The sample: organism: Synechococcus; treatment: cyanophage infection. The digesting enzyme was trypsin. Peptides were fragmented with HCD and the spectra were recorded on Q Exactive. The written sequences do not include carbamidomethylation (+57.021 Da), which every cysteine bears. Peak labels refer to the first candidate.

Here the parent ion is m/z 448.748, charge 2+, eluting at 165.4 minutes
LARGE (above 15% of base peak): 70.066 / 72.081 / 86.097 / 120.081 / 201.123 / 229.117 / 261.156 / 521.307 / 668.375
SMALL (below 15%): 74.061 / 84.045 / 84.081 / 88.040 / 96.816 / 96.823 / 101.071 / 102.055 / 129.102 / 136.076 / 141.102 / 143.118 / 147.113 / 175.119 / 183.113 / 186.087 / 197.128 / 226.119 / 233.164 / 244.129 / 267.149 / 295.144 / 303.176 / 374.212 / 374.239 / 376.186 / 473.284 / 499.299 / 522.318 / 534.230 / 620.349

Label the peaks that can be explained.
y1 +K	147.113
y2 +N	261.156
y3 +L	374.239
y4 +F	521.307
y5 +F	668.375
b2 +DL	229.117
b3 +F	376.186
y1-H2O	129.102
y2-NH3	244.129
a1	88.040
a2	201.123
internal FF-CO	267.149
internal FF	295.144
immonium K-NH3	84.081
immonium L/I	86.097
immonium F	120.081

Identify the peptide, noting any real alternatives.
1. DLFFLNK | 99%

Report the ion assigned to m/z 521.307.
m/z 521.307 is y4: the last 4 residues (FLNK), charge 1+.

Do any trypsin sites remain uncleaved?
None were missed.

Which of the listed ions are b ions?
b2 and b3.

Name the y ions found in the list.
y1, y2, y3, y4 and y5.